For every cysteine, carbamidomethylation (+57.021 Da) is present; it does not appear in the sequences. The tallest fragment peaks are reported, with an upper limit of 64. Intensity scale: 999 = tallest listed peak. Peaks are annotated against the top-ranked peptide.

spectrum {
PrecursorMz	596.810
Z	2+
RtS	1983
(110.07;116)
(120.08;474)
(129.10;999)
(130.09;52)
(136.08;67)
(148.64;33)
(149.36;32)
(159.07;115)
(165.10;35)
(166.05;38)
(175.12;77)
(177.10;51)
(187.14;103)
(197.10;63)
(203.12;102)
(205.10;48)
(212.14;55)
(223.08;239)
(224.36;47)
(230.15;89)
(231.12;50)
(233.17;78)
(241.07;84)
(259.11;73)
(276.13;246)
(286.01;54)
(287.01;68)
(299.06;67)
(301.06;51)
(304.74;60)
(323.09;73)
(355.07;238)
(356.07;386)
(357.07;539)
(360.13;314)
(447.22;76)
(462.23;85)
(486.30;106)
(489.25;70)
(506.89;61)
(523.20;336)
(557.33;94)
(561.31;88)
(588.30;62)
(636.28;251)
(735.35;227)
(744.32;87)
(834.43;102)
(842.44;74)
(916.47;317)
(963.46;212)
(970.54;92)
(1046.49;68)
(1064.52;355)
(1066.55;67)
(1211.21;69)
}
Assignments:
m/z 166.05: y1 +M(ox)
m/z 223.08: y2 +G
m/z 360.13: y3 +H
m/z 523.20: y4 +Y
m/z 636.28: y5 +I
m/z 735.35: y6 +V
m/z 963.46: y8 +EV
m/z 1064.52: y9 +T
m/z 230.15: b2 +KT
m/z 557.33: b5 +EVV
m/z 970.54: b8 +IYH
m/z 1046.49: y9-H2O
m/z 212.14: b2-H2O
m/z 110.07: immonium H
m/z 136.08: immonium Y
Proposed peptide: KTEVVIYHGM(ox) - 90%
Chemical formula: C53H85N13O16S
Bonds covered: 8 of 9
Measured neutral mass: 1191.605 Da
Order not fixed by the main ion series: E3-V4

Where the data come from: The biological material was derived from Homo sapiens. Fragmentation technique: HCD.